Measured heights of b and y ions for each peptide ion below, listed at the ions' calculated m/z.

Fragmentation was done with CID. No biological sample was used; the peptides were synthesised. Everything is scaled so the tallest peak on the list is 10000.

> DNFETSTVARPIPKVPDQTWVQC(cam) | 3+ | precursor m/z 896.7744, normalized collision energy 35
307.107 <732> y2
377.146 <113> b3
406.175 <423> y3
506.188 <129> b4
561.265 <191> b10++
592.255 <247> y4
607.236 <161> b5
630.806 <44> y10++
666.333 <694> b12++
679.332 <1184> y11++
693.302 <312> y5
694.268 <241> b6
714.859 <73> b13++
784.401 <1238> y13++
795.316 <629> b7
821.361 <282> y6
828.441 <2451> b15++
862.451 <1105> y14++
897.970 <11> y15++
934.481 <479> b17++
936.388 <101> y7
947.504 <890> y16++
965.421 <260> b9
998.028 <1060> y17++
998.510 <1060> b18++
1033.441 <1182> y8
1041.544 <1134> y18++
1049.034 <1599> b19++
1092.068 <1620> y19++
1121.522 <1262> b10
1132.509 <358> y9
1142.074 <4060> b20++
1156.589 <1157> y20++
1191.608 <10000> b21++
1218.575 <28> b11
1230.123 <757> y21++
1255.637 <7266> b22++
1260.604 <78> y10
1287.145 <15> y22++
1331.659 <2371> b12
1357.657 <478> y11
1428.712 <28> b13
1470.741 <21> y12
1556.807 <3> b14
1567.794 <81> y13
1655.875 <21> b15
1867.955 <3> b17

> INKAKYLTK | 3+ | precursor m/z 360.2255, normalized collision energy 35
147.113 <465> y1
181.126 <77> y3++
228.134 <424> b2
248.160 <433> y2
262.658 <575> y4++
278.184 <480> b5++
326.705 <195> y5++
416.258 <234> b7++
426.271 <2512> y7++
427.266 <645> b4
466.782 <1189> b8++
483.293 <10000> y8++
524.308 <911> y4
555.361 <357> b5
652.403 <89> y5
718.425 <140> b6
723.440 <227> y6

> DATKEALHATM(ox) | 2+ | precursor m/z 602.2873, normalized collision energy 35
187.071 <544> b2
267.101 <4741> y2
273.132 <28> b5++
288.119 <1077> b3
330.163 <114> y6++
338.138 <3052> y3
365.193 <75> b7++
394.684 <220> y7++
416.214 <717> b4
433.722 <4070> b8++
458.731 <3127> y8++
469.241 <4084> b9++
475.197 <7769> y4
509.255 <4727> y9++
519.764 <5132> b10++
544.774 <5903> y10++
545.257 <5547> b5
588.281 <4219> y5
616.294 <2321> b6
659.318 <4351> y6
729.378 <6318> b7
788.361 <7935> y7
866.437 <10000> b8
916.456 <2244> y8
937.474 <8569> b9
1017.503 <777> y9
1038.521 <3066> b10
1088.541 <22> y10

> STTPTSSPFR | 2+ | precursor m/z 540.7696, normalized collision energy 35
175.119 <196> y1
189.087 <341> b2
290.135 <469> b3
297.156 <34> y5++
322.187 <46> y2
347.680 <74> y6++
387.187 <369> b4
396.206 <4893> y7++
419.240 <1390> y3
446.730 <8296> y8++
488.235 <532> b5
497.254 <296> y9++
506.272 <1048> y4
575.267 <326> b6
593.304 <668> y5
662.299 <466> b7
694.352 <307> y6
759.352 <72> b8
791.405 <10000> y7
892.452 <2009> y8
906.420 <156> b9

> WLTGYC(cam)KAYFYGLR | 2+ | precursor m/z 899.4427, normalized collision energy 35
288.203 <43> y2
300.171 <193> b2
345.224 <592> y3
401.218 <283> b3
445.232 <57> y7++
455.218 <45> b7++
458.240 <133> b4
508.288 <955> y4
509.279 <337> y8++
572.268 <60> b9++
589.295 <501> y9++
621.303 <407> b5
655.356 <1741> y5
670.826 <322> y10++
699.337 <1170> y11++
727.334 <170> b11++
749.861 <10000> y12++
755.845 <278> b12++
781.334 <196> b6
806.403 <2089> y13++
812.387 <185> b13++
818.420 <3464> y6
889.457 <3794> y7
909.429 <231> b7
980.466 <836> b8
1017.552 <2233> y8
1143.529 <815> b9
1177.582 <3904> y9
1290.598 <478> b10
1340.646 <914> y10
1397.667 <1580> y11
1453.661 <568> b11
1498.715 <1874> y12
1510.682 <59> b12
1611.799 <41> y13
1623.766 <418> b13

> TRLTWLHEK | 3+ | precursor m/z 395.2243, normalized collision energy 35
147.113 <1129> y1
186.124 <55> b3++
207.111 <2035> y3++
236.648 <720> b4++
258.156 <2693> b2
263.653 <2844> y4++
276.155 <1545> y2
329.687 <2356> b5++
356.692 <2251> y5++
371.240 <1631> b3
386.229 <2462> b6++
407.216 <228> y6++
413.214 <10000> y3
454.759 <3989> b7++
463.758 <338> y7++
472.288 <6133> b4
519.280 <3555> b8++
526.298 <7549> y4
541.809 <337> y8++
658.367 <5703> b5
712.378 <1355> y5
771.451 <1624> b6
813.425 <64> y6
908.510 <51> b7
926.509 <12> y7

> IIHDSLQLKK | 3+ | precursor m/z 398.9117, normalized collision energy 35
138.108 <30> y2++
147.113 <324> y1
194.650 <115> y3++
227.175 <1128> b2
240.134 <91> b4++
258.679 <55> y4++
275.208 <145> y2
283.650 <103> b5++
315.221 <111> y5++
340.192 <180> b6++
358.737 <1448> y6++
364.234 <453> b3
388.292 <1059> y3
404.222 <25> b7++
416.250 <702> y7++
479.261 <583> b4
484.780 <10000> y8++
516.350 <551> y4
524.811 <182> b9++
541.322 <3267> y9++
566.293 <323> b5
629.434 <54> y5
679.377 <151> b6
716.466 <152> y6
807.436 <64> b7
831.493 <113> y7
920.520 <145> b8
968.552 <4> y8

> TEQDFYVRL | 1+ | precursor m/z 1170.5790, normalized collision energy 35
359.156 <52> b3
387.271 <69> y3
474.183 <221> b4
550.335 <336> y4
621.251 <194> b5
697.403 <10000> y5
784.315 <297> b6
812.430 <411> y6
883.383 <219> b7
940.489 <4436> y7
1039.484 <1924> b8
1069.531 <197> y8